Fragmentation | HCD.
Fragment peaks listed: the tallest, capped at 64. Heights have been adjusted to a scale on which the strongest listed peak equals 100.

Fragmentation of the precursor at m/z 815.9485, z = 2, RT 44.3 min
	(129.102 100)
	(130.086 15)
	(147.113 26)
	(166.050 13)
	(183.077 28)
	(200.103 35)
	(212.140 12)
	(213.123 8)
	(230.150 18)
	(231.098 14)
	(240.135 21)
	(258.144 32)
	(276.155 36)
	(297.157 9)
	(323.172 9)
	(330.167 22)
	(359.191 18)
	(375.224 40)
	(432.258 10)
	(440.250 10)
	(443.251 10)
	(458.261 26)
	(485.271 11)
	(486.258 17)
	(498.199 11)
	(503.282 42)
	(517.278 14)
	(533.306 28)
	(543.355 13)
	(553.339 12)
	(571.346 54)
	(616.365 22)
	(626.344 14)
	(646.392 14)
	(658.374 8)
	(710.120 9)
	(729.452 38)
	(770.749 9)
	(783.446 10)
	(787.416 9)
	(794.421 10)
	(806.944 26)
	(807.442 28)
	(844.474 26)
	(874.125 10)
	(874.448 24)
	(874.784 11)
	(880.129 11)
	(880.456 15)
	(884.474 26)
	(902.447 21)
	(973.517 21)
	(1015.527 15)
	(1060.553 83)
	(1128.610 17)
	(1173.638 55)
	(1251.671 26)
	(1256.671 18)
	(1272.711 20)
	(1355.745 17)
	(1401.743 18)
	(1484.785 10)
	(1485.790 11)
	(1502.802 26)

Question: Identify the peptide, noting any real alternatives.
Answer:
1. KTEVLSEDLLQVEK (99%)

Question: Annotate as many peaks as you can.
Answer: y1-H2O+ at 129.10, y1-NH3+ at 130.09, y1+ at 147.11, b2-H2O+ at 212.14, b2-NH3+ at 213.12, b2+ at 230.15, TE internal at 231.10, y2-H2O+ at 258.14, y2+ at 276.16, TEV internal at 330.17, b3+ at 359.19, y3+ at 375.22, b4-H2O+ at 440.25, TEVL internal at 443.25, b4+ at 458.26, y4-H2O+ at 485.27, y4-NH3+ at 486.26, y4+ at 503.28, b5-H2O+ at 553.34, b5+ at 571.35, y5+ at 616.37, b6+ at 658.37, y6+ at 729.45, b7+ at 787.42, precursor-H2O++ at 806.94, precursor-NH3++ at 807.44, y7+ at 844.47, a8+ at 874.45, b8+ at 902.45, y8+ at 973.52, b9+ at 1015.53, y9+ at 1060.55, b10+ at 1128.61, y10+ at 1173.64, b11+ at 1256.67, y11+ at 1272.71, b12+ at 1355.75, y12+ at 1401.74, b13+ at 1484.79, b13+ isotope at 1485.79, y13+ at 1502.80